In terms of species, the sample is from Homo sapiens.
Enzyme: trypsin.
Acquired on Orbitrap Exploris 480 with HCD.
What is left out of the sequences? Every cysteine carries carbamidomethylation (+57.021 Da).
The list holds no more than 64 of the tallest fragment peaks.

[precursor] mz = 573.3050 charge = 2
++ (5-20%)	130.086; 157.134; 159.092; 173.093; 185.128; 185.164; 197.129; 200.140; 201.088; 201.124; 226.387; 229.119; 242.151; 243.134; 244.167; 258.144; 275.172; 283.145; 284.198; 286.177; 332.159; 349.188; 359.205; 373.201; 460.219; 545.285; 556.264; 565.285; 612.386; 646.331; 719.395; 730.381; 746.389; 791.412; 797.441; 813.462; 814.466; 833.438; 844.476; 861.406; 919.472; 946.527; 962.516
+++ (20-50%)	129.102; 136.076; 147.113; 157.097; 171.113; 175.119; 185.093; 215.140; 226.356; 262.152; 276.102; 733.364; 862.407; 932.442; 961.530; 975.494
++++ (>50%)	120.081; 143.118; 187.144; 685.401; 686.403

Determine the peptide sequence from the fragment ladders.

Precursor m/z = 573.3050, charge = 2+, neutral mass = 1144.595 Da.

y ions: C-terminus first, starting mass water plus a proton (19.018):
y1 175.119: +156.101 = R
y2 262.152: +87.033 = S
y3 359.205: +97.053 = P
y4 545.285: +186.080 = W
y5 646.331: +101.046 = T
y6 733.364: +87.033 = S
y7 862.407: +129.043 = E
y8 975.494: +113.087 = L/I
Last y -> MH+ (whole peptide): 170.11 = a mass that would fit A + V, or G + L/I

b ions: N-terminus first, starting mass one proton (1.007):
b2 171.113: +170.106 = a mass that would fit A + V, or G + L/I
b3 284.198: +113.085 = L/I

Together the steps give (170.106 Da)LESTWPSR, with each open stretch written as its mass. Mass does not tell L from I, so L stands for either.

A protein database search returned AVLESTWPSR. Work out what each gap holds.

- AV: calculated 170.106, observed 170.106
Total: 1144.588 Da calculated, 1144.595 Da from the precursor.

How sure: probable, 90%
Explained peaks:
143.118 → a2
159.092 → imm W
171.113 → b2
175.119 → y1
262.152 → y2
284.198 → b3
359.205 → y3
545.285 → y4
646.331 → y5
733.364 → y6
862.407 → y7
975.494 → y8
Apparently also in the isolation window: SPFQPGVLGSR/2 at m/z 572.81, with b2 185.093, b3 332.159, b4 460.219, y7 685.401, y8 813.462